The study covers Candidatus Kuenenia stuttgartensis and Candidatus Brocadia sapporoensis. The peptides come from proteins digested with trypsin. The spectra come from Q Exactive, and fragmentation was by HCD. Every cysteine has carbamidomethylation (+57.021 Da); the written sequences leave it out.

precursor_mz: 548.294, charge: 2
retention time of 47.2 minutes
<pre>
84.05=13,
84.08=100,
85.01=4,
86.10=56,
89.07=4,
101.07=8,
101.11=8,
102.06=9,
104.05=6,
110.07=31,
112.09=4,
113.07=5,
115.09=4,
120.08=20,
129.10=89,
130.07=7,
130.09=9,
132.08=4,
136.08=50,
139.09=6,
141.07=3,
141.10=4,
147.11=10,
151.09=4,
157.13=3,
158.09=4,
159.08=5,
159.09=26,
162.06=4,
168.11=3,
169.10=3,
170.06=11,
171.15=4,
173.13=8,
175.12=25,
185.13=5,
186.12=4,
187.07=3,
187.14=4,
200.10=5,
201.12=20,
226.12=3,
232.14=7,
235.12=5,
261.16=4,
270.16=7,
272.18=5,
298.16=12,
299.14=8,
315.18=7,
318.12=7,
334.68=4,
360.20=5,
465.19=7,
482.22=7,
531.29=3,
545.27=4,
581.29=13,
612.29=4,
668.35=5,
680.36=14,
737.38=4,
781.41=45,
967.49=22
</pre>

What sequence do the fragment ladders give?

The precursor ion (m/z 548.294, charge 2+) has a neutral mass of 1094.573 Da.

y ladder as read from the C-terminus, with water plus a proton (19.018) as the base:
y1 175.12: +156.10 = R
y3 482.22: +307.10 = a gap (could be C(+57.02) + F, in either order)
y4 581.29: +99.07 = V
y5 680.36: +99.07 = V
y6 781.41: +101.05 = T
y7 967.49: +186.08 = W
The last y ion falls 128.09 short of MH+, which corresponds to K

Reading, N- to C-terminus: KWTVV<gap 307.10>R (unresolved stretches are given as masses).

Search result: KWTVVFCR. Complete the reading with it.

The gap of 307.10 is FC(+57.02), calculated 307.099.
Calculated mass 1094.570 Da; observed 1094.573 Da.

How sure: 0.99
Ion assignments:
mz,ion
84.08,imm. K-NH3
101.11,a1
112.09,imm. R-NH3
120.08,imm. F
158.09,y1-NH3
159.09,imm. W
175.12,y1
298.16,b2-NH3
315.18,b2
318.12,y2-NH3
465.19,y3-NH3
482.22,y3
581.29,y4
680.36,y5
781.41,y6
967.49,y7